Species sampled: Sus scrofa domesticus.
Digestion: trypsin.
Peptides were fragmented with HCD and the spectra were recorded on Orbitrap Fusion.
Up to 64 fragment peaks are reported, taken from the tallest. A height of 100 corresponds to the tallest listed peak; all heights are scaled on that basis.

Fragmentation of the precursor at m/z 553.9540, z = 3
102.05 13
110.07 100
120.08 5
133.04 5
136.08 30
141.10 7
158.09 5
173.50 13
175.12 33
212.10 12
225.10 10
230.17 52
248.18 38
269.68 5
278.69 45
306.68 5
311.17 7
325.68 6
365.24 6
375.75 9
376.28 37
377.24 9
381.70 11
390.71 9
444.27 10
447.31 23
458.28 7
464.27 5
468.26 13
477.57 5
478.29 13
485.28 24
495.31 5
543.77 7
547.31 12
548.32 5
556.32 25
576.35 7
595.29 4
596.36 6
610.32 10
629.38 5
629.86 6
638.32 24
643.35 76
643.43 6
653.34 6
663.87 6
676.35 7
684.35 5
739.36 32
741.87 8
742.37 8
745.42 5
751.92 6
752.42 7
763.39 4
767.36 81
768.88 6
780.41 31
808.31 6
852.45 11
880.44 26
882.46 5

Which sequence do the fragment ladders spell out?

The precursor sits at m/z 553.9540 with charge 3+, so the neutral mass is 1658.840 Da.

y series read C-terminus first; origin at water plus a proton (19.018):
y1 175.12: +156.10 = R
y ion 485.28: +310.16 = a gap that this step does not resolve
y ion 556.32: +71.04 = A
y ion 643.35: +87.03 = S
y ion 780.41: +137.06 = H
End of the y ladder to MH+: 879.44 = a gap that this step does not resolve

b series read N-terminus first; origin at a proton (1.007):
b1 377.24: +376.23 = F with the terminal +229.16
b2 478.29: +101.05 = T
b3 638.32: +160.03 = C(+57.02)
b4 767.36: +129.04 = E
b5 880.44: +113.08 = L/I

These singly charged ions give only part of the sequence: (+229.16)-FTC(+57.02)ELHSA{310.16}R. Leu and Ile weigh the same, so both are written L.

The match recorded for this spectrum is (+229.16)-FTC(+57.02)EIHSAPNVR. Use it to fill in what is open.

310.16 Da is PNV, whose residues add up to 310.164.
Total: 1658.840 Da calculated, 1658.840 Da from the precursor.

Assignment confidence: very high
Peak identities: 102.05 (imm(E)), 110.07 (imm(H)), 120.08 (imm(F)), 133.04 (imm(C(cam))), 158.09 (y1-NH3), 175.12 (y1), 212.10 (internal-PN), 225.10 (internal-HS), 230.17 (whole tag), 311.17 (internal-PNV), 377.24 (b1), 381.70 (y7-H2O^2), 390.71 (y7^2), 468.26 (y4-NH3), 478.29 (b2), 485.28 (y4), 543.77 (b7-H2O^2), 556.32 (y5), 610.32 (a3), 638.32 (b3), 643.35 (y6), 739.36 (a4), 767.36 (b4), 780.41 (y7), 852.45 (a5), 880.44 (b5)